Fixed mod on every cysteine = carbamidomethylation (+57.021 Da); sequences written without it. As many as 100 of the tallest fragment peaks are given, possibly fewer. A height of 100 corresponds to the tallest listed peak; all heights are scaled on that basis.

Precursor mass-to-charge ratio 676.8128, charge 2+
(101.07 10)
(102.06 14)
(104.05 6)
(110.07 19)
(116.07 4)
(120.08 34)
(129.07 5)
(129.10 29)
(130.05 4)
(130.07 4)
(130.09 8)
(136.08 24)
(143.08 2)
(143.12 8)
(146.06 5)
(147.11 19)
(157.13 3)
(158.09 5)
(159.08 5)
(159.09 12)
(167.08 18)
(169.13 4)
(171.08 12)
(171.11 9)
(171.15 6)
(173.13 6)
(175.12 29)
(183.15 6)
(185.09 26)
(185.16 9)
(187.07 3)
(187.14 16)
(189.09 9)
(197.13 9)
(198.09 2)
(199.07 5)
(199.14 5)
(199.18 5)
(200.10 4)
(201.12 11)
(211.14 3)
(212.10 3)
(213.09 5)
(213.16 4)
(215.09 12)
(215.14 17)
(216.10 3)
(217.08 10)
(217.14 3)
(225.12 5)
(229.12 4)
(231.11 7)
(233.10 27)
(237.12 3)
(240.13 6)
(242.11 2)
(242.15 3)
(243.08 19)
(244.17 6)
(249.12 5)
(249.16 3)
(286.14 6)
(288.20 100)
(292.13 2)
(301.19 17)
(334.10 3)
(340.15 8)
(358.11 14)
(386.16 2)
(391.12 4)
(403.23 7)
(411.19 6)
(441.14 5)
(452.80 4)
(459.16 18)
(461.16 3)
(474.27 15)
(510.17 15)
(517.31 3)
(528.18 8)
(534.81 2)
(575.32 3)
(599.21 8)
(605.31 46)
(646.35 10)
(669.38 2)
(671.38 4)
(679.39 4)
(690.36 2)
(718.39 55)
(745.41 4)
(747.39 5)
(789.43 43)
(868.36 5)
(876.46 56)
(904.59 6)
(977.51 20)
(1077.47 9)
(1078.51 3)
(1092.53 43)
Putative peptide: EMDTSALMADIR (confident)
Modifications: none | Intensity explained: 51% | Organism: Trypanosoma brucei | Residues whose order the peaks leave open: E1-M2
Peaks accounted for: 102.06 [a1]; 104.05 [imm(M)]; 158.09 [y1-NH3]; 159.08 [int SA]; 171.08 [int TS-H2O]; 175.12 [y1]; 187.07 [int AD]; 189.09 [int TS]; 199.07 [int DT-H2O]; 201.12 [int DI-CO]; 217.08 [int DT]; 229.12 [int DI]; 233.10 [a2]; 243.08 [b2-H2O]; 288.20 [y2]; 358.11 [b3-H2O]; 403.23 [y3]; 459.16 [b4-H2O]; 474.27 [y4]; 605.31 [y5]; 718.39 [y6]; 789.43 [y7]; 876.46 [y8]; 977.51 [y9]; 1092.53 [y10]

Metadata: Organism: Trypanosoma brucei. The sample: material: cells; time: bloodstream form. Digestion was done with trypsin. Acquisition was done on Q Exactive. The software merged each recognised isotope cluster into one peak at charge 1.